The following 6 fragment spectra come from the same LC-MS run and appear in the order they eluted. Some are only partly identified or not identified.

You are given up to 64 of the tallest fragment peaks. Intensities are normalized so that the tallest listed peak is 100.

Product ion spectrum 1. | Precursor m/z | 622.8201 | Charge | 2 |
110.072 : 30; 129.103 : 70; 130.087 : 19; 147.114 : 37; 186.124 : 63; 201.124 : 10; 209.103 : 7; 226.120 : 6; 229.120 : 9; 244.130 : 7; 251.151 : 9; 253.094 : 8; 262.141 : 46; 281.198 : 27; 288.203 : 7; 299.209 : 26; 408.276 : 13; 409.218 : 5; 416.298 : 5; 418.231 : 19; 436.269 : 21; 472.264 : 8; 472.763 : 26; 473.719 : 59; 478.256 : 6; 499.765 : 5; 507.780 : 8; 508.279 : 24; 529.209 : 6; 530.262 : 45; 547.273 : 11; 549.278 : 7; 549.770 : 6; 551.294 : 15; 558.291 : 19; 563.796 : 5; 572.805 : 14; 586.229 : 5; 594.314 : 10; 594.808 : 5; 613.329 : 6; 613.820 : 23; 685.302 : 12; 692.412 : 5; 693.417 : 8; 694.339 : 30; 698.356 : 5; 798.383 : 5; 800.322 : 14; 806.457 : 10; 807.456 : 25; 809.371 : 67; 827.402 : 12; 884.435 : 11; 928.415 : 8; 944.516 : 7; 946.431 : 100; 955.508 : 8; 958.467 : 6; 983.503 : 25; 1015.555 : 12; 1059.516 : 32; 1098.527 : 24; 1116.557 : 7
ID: GKIHDFEGVDK
Confidence: 99%
Alternatives: none close
Cleavages seen: 10 of 10; Protein: L-threonine dehydrogenase (C3Y92_00550, A0A4P6HFU0); Residues whose order the peaks leave open: none
Fragment assignments: H immonium 110.072 | y1-H2O 129.103 | y1-NH3 130.087 | y1 147.114 | b2 186.124 | y2-H2O 244.130 | int IH 251.151 | int HD 253.094 | y2 262.141 | b3-H2O 281.198 | b3 299.209 | a4 408.276 | y4 418.231 | b4 436.269 | y8++ 473.719 | int HDFE 529.209 | y9++ 530.262 | y5 547.273 | b10++ 549.770 | b5 551.294 | y10++ 594.314 | precursor-H2O++ 613.820 | y6 694.339 | y7 809.371 | b7 827.402 | b8 884.435 | y8-H2O 928.415 | y8 946.431 | a9 955.508 | b9 983.503 | y9 1059.516 | b10 1098.527

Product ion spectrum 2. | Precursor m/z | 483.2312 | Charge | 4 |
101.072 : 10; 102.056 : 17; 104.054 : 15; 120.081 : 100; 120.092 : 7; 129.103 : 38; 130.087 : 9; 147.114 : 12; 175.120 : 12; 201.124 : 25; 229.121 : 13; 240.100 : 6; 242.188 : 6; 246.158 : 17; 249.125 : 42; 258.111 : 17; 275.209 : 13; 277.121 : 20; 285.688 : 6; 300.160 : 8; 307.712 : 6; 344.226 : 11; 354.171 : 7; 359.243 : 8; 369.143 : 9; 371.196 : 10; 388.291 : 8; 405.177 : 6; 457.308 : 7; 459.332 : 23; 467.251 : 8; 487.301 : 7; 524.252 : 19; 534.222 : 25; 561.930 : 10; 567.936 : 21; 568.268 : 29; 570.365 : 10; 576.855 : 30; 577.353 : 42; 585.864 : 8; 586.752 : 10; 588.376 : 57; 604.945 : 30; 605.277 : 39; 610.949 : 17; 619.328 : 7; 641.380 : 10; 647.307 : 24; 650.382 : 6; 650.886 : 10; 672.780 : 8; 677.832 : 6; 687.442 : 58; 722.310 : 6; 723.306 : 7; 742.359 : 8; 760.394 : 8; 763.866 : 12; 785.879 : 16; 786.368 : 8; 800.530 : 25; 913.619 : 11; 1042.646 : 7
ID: VEMSETGTVLSVGDQIAR plus a calcium ion in place of two protons (+37.947 Da), site not determined
Confidence: 40%
Alternatives: none close
Fragment assignments: Q immonium 101.072 | E immonium 102.056 | M immonium 104.054 | y1 175.120 | a2 201.124 | b2 229.121 | y2 246.158 | y3 359.243 | y4 487.301 | y13++ 677.832 | y14++ 742.359 | y15++ 785.879

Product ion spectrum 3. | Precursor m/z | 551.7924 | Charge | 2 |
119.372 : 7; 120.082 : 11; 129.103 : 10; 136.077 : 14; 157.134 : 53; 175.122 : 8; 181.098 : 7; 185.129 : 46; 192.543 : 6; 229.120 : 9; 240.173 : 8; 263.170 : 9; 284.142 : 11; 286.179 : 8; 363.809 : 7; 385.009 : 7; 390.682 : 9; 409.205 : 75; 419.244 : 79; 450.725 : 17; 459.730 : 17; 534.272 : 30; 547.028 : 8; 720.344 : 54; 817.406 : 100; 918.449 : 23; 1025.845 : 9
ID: ALTPWDPFR
Confidence: 99%
Alternatives: none close
Cleavages seen: 6 of 8; Protein: Hsp20/alpha crystallin family protein (C3Y92_06050, A0A4P6HJQ2); Residues whose order the peaks leave open: A1-L2, P7-F8
Fragment assignments: F immonium 120.082 | a2 157.134 | y1 175.122 | b2 185.129 | int PW 284.142 | b3 286.179 | y6++ 409.205 | y3 419.244 | y7-H2O++ 450.725 | y7++ 459.730 | y4 534.272 | y5 720.344 | y6 817.406 | y7 918.449

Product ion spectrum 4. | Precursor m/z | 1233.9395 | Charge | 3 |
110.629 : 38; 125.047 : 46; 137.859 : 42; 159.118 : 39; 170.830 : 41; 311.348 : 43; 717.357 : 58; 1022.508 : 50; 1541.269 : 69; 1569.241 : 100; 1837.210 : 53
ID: AGATYVGPNETFTNAVTSGNIVTGPAWPAHPQWMR as its M+1 isotope
Confidence: 15%
Alternatives: AGATYVGPNETFTNAVTSGN[Deamidated]IVTGPAWPAHPQWMR - 15%; AGATYVGPN[Deamidated]ETFTNAVTSGNIVTGPAWPAHPQWMR - 15%; AGATYVGPNETFTN[Deamidated]AVTSGNIVTGPAWPAHPQWMR - 15%
Fragment assignments, taking the likeliest candidate: b8 717.357 | y8 1022.508

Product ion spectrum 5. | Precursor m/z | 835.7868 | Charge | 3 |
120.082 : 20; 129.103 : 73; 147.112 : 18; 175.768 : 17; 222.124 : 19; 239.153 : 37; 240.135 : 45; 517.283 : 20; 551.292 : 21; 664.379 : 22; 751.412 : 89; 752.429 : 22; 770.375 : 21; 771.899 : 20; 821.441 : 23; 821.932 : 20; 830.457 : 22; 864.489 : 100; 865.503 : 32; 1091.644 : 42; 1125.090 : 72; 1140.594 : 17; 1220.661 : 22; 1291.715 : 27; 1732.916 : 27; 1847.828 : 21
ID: KQPQYKPMNVAEQVISLFAGTR
Confidence: 90%
Alternatives: none close
Cleavages seen: 9 of 21; Protein: ATP synthase subunit alpha (atpA, A0A4P6HP40); Residues whose order the peaks leave open: K1-Q2, P3-K6, P7-V10, E12-Q13, F18-R22
Fragment assignments: F immonium 120.082 | b2-H2O 239.153 | b2-NH3 240.135 | y5 551.292 | y6 664.379 | y7 751.412 | b13++ 771.899 | y8 864.489 | y20++ 1125.090 | y11 1220.661 | y12 1291.715 | y16 1732.916

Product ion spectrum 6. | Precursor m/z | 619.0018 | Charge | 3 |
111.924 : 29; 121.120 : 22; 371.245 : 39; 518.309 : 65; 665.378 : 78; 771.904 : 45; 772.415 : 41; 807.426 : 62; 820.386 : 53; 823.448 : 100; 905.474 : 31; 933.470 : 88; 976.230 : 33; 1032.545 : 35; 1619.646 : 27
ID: AGLAQVEEIVSAFFPVR, carrying a sodium ion in place of a proton (+21.982 Da) at an undetermined site
Confidence: 90%
Alternatives: none close
Protein: Phosphohydrolase (C3Y92_18185, A0A4P6I4X0)
Fragment assignments: y3 371.245 | y4 518.309 | y5 665.378 | y13++ 771.904 | y14++ 807.426 | b8 820.386 | y7 823.448 | y8-NH3 905.474 | b9 933.470 | b10 1032.545

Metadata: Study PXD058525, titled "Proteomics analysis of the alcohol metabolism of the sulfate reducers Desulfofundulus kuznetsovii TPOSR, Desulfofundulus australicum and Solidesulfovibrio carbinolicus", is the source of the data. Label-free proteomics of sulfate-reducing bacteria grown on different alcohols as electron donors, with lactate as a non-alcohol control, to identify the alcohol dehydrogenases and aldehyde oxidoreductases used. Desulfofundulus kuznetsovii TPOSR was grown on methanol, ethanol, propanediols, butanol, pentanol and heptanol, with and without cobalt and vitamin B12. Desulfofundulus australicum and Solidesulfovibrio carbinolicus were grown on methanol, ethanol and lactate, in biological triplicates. Sample conditions: material: cells; genotype: wild type; treatment: electron donor: methanol; dose: 20 mM; medium: sulfate basal medium with cobalt and vitamin B12; time: mid-exponential phase. Peptides were generated by digestion with trypsin. Note that the data were acquired on Orbitrap Exploris 480 with HCD fragmentation.